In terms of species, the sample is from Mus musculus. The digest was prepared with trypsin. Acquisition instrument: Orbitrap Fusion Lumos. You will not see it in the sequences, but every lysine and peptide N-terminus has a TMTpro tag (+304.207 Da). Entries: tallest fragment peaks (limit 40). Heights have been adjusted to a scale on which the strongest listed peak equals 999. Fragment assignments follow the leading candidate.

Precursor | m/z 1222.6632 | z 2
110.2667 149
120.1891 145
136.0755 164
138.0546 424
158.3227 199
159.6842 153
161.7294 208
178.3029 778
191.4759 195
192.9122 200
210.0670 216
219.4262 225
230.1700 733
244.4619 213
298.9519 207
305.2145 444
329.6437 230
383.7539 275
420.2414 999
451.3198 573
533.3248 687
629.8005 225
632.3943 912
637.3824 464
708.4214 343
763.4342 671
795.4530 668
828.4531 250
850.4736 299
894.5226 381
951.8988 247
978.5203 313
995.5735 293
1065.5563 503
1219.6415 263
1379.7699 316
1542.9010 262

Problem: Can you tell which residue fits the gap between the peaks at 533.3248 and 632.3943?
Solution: The gap amounts to 99.0695; the matching residue is valine (V) at residue mass 99.0684.

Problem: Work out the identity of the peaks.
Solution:
mz,ion
305.2145,intact tag
420.2414,b1
451.3198,y1
533.3248,b2
632.3943,b3
637.3824,y3
708.4214,y4
763.4342,b4
795.4530,y5
894.5226,y6

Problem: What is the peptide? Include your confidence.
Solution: DIVMTQSPSSLSVSAGEK
Confidence: 0.99
Other candidates: -

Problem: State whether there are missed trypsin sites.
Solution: Zero missed sites.

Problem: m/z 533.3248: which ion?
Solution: It is b2 at m/z 533.3248: the first 2 residues (DI), charge 1+.

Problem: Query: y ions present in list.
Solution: y1, y3, y4, y5 and y6.